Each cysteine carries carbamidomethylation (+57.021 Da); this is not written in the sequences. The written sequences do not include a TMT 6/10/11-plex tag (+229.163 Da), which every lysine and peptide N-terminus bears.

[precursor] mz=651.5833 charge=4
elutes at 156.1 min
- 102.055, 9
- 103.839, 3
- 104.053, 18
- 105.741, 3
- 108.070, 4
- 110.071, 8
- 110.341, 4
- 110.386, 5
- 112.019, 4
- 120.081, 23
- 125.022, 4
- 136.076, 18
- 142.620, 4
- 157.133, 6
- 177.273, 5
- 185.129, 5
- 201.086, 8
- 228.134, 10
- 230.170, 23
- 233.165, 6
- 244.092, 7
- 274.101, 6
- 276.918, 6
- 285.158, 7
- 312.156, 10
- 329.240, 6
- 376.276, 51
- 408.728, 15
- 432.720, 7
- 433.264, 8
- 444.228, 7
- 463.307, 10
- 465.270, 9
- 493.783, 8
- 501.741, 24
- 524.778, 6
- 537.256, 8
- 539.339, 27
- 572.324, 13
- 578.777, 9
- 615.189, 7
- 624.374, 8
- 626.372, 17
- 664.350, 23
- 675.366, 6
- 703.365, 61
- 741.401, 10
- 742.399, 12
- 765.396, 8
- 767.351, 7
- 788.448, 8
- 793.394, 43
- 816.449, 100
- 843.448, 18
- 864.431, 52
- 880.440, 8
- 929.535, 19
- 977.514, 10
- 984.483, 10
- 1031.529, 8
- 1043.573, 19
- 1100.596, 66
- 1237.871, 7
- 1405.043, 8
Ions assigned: 376.276 -> y1 +K, 539.339 -> y2 +Y, 626.372 -> y3 +S, 741.401 -> y4 +D, 984.483 -> y6 +NE, 664.350 -> b4, 793.394 -> b5 +E, 864.431 -> b6 +A, 977.514 -> b7 +I, 765.396 -> a5, 102.055 -> E immonium, 120.081 -> F immonium, 136.076 -> Y immonium, 230.170 -> whole tag
Ranked matches:
- TAFDEAIAELDTLNEDSYK (99%)
Mods: only the fixed ones | Precursor error: -0.6 ppm | Matched intensity: 34% | Bond coverage: 9 of 18 | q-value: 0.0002 | Taxon: Felis catus | Observed mass: 2602.304 Da | Stretches of unproven order: T1-D4, A8-L13, N14-E15

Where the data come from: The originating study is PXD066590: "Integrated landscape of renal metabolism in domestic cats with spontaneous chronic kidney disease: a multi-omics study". The analysed material came from Felis catus. enzyme=trypsin. Which instrument? Orbitrap Fusion Lumos.